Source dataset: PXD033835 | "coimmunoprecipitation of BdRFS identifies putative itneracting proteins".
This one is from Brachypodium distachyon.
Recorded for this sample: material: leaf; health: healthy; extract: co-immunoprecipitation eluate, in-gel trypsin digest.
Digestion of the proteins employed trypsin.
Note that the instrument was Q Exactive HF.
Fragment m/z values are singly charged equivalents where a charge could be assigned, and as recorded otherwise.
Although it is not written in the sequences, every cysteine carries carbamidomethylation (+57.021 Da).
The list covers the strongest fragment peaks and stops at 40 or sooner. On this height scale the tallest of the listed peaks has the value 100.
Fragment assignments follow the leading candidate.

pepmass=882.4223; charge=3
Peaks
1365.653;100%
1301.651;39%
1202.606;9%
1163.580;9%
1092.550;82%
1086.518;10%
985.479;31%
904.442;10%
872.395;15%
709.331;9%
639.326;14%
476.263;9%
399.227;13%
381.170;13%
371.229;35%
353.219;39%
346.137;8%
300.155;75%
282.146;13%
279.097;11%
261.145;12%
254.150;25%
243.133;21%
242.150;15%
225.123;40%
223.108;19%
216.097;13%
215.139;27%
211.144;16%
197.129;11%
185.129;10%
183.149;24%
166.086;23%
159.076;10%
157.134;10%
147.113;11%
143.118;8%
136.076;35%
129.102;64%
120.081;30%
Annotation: y4 at 476.263, y5 at 639.326, y9 at 1092.550, y10 at 1163.580, Y immonium at 136.076
Possible identities:
- TAGGPLQITSYDYDAPINEYGMLR (tentative, 60%)